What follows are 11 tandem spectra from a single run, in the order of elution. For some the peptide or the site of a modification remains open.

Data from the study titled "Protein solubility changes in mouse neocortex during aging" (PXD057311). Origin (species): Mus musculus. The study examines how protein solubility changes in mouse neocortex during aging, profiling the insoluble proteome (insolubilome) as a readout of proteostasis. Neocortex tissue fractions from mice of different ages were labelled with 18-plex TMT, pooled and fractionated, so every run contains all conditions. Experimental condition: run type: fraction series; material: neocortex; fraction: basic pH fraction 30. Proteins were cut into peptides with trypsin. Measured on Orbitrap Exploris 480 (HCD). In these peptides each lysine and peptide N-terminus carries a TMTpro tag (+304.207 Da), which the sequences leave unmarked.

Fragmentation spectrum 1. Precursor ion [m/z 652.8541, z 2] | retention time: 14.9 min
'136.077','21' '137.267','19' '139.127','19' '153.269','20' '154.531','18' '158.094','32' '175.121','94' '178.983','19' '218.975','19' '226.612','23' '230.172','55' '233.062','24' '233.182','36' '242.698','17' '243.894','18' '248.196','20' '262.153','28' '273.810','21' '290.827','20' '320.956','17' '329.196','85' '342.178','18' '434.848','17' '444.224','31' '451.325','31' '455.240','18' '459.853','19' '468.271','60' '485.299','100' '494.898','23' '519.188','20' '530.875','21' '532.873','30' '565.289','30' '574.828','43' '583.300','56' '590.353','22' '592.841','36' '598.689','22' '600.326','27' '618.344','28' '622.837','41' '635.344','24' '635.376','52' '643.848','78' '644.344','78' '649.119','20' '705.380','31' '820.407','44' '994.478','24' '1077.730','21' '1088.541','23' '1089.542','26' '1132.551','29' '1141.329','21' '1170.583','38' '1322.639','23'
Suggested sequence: GLDDDRGPR
Chance of being right: 98%
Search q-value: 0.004 | Order taken from the database: G1-D3, G7-P8
Identified fragments:
* 175.121 = y1
* 329.196 = y3
* 485.299 = y4
* 600.326 = y5
* 590.353 = b3
* 705.380 = b4
* 820.407 = b5
* 158.094 = y1-NH3
* 468.271 = y4-NH3
* 583.300 = y5-NH3
* 643.848 = prec-H2O^2
* 644.344 = prec-NH3^2

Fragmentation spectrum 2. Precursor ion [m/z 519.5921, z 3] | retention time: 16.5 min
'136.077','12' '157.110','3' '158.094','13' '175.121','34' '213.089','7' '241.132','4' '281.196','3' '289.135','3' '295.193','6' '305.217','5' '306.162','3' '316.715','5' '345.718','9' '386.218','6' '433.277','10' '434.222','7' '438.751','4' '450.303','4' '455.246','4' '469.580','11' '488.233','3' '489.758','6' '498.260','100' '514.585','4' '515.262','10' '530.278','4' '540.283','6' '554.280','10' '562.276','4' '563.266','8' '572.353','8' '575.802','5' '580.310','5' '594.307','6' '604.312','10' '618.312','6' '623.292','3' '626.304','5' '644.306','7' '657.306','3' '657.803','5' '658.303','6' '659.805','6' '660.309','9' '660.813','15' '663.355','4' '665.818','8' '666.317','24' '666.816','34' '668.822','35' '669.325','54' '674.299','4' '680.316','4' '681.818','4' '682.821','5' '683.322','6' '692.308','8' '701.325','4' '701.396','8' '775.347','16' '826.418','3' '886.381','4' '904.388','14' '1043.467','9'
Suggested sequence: QREM[Oxidation]EEQMR
Chance of being right: 99%
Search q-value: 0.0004 | Order taken from the database: E3-M4
Identified fragments:
* 175.121 = y1
* 306.162 = y2
* 434.222 = y3
* 563.266 = y4
* 692.308 = y5
* 433.277 = b1
* 295.193 = b2^2
* 562.276 = b6^2
* 626.304 = b7^2
* 157.110 = y1-H2O
* 158.094 = y1-NH3
* 289.135 = y2-NH3
* 674.299 = y5-H2O
* 775.347 = y6-CH4SO
* 904.388 = y7-CH4SO
* 572.353 = b2-NH3
* 701.396 = b3-NH3
* 682.821 = b8-H2O^2
* 683.322 = b8-NH3^2
* 498.260 = prec-CH4SO^3
* 305.217 = tag ion

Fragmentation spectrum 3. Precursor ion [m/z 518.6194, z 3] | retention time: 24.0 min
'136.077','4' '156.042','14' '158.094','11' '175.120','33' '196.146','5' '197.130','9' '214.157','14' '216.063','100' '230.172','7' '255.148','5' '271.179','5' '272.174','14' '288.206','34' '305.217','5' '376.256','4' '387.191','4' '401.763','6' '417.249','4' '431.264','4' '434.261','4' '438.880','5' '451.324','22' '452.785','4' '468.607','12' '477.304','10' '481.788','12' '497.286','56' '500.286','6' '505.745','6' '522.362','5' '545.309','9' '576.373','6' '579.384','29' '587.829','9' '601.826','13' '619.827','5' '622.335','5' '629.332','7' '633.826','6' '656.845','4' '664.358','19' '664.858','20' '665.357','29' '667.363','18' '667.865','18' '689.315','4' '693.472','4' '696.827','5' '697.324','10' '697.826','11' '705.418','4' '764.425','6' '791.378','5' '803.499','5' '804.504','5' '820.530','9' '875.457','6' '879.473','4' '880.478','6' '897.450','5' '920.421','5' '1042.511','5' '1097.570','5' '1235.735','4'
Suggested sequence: ATVEREM[Oxidation]ELR
Chance of being right: 99%
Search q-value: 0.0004 | Order taken from the database: E6-M7
Identified fragments:
* 175.120 = y1
* 288.206 = y2
* 417.249 = y3
* 376.256 = b1
* 477.304 = b2
* 576.373 = b3
* 705.418 = b4
* 431.264 = b5^2
* 633.826 = b8^2
* 158.094 = y1-NH3
* 271.179 = y2-NH3
* 500.286 = y4-CH4SO
* 629.332 = y5-CH4SO
* 497.286 = prec-CH4SO^3
* 305.217 = tag ion

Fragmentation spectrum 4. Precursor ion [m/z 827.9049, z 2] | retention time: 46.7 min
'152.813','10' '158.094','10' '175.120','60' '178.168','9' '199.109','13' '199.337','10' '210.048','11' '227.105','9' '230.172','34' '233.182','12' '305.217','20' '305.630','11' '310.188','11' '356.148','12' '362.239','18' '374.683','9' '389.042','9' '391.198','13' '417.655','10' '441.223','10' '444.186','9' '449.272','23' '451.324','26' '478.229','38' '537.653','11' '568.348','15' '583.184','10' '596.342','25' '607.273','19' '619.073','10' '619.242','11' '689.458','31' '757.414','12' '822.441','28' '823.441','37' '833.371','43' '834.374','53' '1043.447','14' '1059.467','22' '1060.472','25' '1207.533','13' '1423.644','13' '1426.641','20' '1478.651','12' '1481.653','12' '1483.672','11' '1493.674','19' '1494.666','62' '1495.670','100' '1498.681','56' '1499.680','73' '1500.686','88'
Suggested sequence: GSFPEPEESSER
Chance of being right: 99%
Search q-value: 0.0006 | Order taken from the database: P4-E5, P6-E7, S10-E11
Identified fragments:
* 175.120 = y1
* 391.198 = y3
* 478.229 = y4
* 607.273 = y5
* 833.371 = y7
* 1059.467 = y9
* 362.239 = b1
* 449.272 = b2
* 596.342 = b3
* 822.441 = b5
* 158.094 = y1-NH3
* 568.348 = a3
* 356.148 = EPE internal
* 305.217 = tag ion
* 1060.472 = y9 isotope

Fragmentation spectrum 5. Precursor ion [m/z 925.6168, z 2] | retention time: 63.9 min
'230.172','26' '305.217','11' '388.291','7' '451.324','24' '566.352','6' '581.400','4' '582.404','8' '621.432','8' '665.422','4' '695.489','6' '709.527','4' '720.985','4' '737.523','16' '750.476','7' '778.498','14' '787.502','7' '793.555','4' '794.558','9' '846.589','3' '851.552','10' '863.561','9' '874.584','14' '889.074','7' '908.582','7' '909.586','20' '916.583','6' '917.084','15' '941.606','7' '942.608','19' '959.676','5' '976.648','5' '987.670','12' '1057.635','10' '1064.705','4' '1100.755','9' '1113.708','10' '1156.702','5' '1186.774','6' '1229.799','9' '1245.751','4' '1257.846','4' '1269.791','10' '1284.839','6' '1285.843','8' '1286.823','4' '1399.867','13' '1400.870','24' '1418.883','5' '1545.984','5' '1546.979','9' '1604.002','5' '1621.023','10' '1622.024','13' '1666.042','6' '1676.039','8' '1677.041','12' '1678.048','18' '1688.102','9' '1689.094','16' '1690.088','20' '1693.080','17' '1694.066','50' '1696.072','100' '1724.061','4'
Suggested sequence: KHIIEGLK
Chance of being right: 99%
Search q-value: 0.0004 | Order taken from the database: none
Identified fragments:
* 451.324 = y1
* 621.432 = y3
* 750.476 = y4
* 863.561 = y5
* 976.648 = y6
* 1113.708 = y7
* 737.523 = b1
* 874.584 = b2
* 987.670 = b3
* 1100.755 = b4
* 1229.799 = b5
* 1286.823 = b6
* 1269.791 = b6-NH3
* 709.527 = a1
* 846.589 = a2
* 959.676 = a3
* 305.217 = tag ion

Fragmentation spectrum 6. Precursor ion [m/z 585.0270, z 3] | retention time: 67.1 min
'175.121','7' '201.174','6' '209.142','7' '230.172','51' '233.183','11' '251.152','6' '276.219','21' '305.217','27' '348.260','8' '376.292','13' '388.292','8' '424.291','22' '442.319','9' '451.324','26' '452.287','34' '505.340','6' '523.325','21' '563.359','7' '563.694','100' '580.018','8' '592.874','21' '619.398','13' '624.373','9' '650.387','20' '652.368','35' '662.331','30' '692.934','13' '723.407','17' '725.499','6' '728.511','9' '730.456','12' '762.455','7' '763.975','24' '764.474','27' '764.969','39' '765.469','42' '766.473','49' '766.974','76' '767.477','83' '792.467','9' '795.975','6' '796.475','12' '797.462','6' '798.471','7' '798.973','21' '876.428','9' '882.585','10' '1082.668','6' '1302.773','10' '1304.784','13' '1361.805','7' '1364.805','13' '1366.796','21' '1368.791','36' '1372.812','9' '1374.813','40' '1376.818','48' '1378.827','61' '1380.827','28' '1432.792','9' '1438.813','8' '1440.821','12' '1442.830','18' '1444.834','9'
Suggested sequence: FAEAM[Oxidation]KK
Chance of being right: 90%
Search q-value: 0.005 | Order taken from the database: none
Identified fragments:
* 451.324 = y1
* 442.319 = y2^2
* 452.287 = b1
* 523.325 = b2
* 652.368 = b3
* 723.407 = b4
* 424.291 = a1
* 624.373 = a3
* 563.694 = prec-CH4SO^3
* 305.217 = tag ion

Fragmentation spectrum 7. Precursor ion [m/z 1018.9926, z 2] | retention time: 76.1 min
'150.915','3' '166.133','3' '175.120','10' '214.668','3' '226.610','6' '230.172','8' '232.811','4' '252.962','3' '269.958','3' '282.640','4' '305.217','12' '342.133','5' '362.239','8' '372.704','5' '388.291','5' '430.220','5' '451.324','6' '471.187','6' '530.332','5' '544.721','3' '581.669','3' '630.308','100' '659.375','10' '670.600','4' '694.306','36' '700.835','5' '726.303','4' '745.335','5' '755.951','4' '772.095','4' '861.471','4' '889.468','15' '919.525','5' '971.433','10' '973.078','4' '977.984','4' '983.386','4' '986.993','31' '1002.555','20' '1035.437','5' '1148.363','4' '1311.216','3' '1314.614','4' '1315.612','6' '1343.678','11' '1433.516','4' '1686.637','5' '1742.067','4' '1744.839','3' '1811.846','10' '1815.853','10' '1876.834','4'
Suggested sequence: GPAETELPEDPSM[Oxidation]MGR
Chance of being right: 45%
Other contenders: GPAETELPEDPSMM[Oxidation]GR (45%)
Identified fragments, taking the likeliest candidate:
* 175.120 = y1
* 694.306 = y6
* 1035.437 = y9
* 362.239 = b1
* 530.332 = b3
* 659.375 = b4
* 889.468 = b6
* 1002.555 = b7
* 1343.678 = b10
* 630.308 = y6-CH4SO
* 745.335 = y7-CH4SO
* 971.433 = y9-CH4SO
* 1314.614 = y12-CH4SO
* 861.471 = a6
* 986.993 = prec-CH4SO^2
* 342.133 = PED internal
* 305.217 = tag ion
* 1315.612 = y12-CH4SO isotope

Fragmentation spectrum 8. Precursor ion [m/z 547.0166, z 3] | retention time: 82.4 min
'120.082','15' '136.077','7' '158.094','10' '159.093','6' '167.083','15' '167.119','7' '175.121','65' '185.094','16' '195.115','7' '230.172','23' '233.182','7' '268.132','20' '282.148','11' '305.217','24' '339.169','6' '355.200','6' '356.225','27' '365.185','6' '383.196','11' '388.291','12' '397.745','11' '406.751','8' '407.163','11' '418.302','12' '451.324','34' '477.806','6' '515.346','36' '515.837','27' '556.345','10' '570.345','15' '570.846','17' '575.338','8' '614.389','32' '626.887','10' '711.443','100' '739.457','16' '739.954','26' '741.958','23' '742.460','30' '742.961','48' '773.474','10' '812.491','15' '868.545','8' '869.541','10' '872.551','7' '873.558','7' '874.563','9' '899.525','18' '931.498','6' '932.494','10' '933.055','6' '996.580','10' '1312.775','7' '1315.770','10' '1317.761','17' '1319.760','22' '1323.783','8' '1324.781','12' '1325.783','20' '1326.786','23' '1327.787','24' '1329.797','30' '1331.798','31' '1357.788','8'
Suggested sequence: KESWILVR
Chance of being right: 90%
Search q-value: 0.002 | Order taken from the database: K1-E2, S3-W4, L6-V7
Identified fragments:
* 175.121 = y1
* 773.474 = y6
* 570.345 = b4^2
* 626.887 = b5^2
* 158.094 = y1-NH3
* 159.093 = imm(W)
* 305.217 = tag ion
* 570.846 = b4^2 isotope

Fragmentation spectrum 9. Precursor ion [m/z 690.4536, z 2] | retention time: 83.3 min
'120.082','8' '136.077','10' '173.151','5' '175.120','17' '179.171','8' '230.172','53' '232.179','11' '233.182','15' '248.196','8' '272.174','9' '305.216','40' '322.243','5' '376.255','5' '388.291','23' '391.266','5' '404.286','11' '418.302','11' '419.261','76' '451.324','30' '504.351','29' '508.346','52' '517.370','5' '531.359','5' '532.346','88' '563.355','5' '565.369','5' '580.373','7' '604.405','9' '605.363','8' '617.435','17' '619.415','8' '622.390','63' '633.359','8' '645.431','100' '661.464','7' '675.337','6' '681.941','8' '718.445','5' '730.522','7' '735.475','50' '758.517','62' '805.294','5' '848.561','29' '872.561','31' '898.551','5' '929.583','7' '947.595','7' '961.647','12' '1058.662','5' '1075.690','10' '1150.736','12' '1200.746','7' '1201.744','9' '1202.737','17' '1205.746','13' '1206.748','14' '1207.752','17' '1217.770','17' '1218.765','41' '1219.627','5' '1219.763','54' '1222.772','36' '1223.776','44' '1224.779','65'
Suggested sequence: NLLLNGK
Chance of being right: 99%
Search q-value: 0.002 | Order taken from the database: none
Identified fragments:
* 451.324 = y1
* 508.346 = y2
* 622.390 = y3
* 735.475 = y4
* 848.561 = y5
* 961.647 = y6
* 419.261 = b1
* 532.346 = b2
* 645.431 = b3
* 758.517 = b4
* 872.561 = b5
* 929.583 = b6
* 605.363 = y3-NH3
* 718.445 = y4-NH3
* 391.266 = a1
* 504.351 = a2
* 617.435 = a3
* 730.522 = a4
* 681.941 = prec-NH3^2
* 305.216 = tag ion

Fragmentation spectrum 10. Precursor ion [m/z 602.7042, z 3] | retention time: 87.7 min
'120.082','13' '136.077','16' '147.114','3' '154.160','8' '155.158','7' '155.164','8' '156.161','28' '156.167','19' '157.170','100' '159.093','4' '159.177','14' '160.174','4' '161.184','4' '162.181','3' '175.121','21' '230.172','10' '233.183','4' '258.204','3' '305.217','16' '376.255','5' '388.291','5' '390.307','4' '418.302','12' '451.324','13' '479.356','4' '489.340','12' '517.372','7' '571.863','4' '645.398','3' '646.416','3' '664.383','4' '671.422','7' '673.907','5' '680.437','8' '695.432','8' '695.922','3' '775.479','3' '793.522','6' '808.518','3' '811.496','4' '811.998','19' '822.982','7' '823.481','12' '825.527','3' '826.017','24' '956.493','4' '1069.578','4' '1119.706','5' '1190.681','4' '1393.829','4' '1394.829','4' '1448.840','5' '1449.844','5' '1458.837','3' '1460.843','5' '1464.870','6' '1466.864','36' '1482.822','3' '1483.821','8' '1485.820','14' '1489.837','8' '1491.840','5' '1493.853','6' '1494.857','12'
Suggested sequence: KIYEFTLQR
Chance of being right: 90%
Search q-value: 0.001 | Order taken from the database: Y3-E4, L7-Q8
Identified fragments:
* 175.121 = y1
* 664.383 = y5
* 956.493 = y7
* 1069.578 = y8
* 571.863 = b4^2
* 645.398 = b5^2
* 695.922 = b6^2
* 120.082 = imm(F)
* 136.077 = imm(Y)
* 305.217 = tag ion

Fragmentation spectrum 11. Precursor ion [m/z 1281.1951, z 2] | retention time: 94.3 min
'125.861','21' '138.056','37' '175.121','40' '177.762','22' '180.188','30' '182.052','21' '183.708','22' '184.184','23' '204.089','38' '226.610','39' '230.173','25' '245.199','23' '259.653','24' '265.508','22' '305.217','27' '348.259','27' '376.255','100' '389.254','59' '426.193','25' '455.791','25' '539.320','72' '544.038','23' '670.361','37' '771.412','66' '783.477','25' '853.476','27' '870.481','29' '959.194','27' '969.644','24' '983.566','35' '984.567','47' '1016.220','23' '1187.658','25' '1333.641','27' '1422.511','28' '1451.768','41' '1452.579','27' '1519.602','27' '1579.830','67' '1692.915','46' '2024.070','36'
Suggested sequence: AYMTVLQSIENYVQIDITR
Chance of being right: 90%
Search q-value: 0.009 | Order taken from the database: Q7-D16, I17-T18
Identified fragments:
* 175.121 = y1
* 389.254 = y3
* 376.255 = b1
* 539.320 = b2
* 670.361 = b3
* 771.412 = b4
* 870.481 = b5
* 983.566 = b6
* 348.259 = a1
* 305.217 = tag ion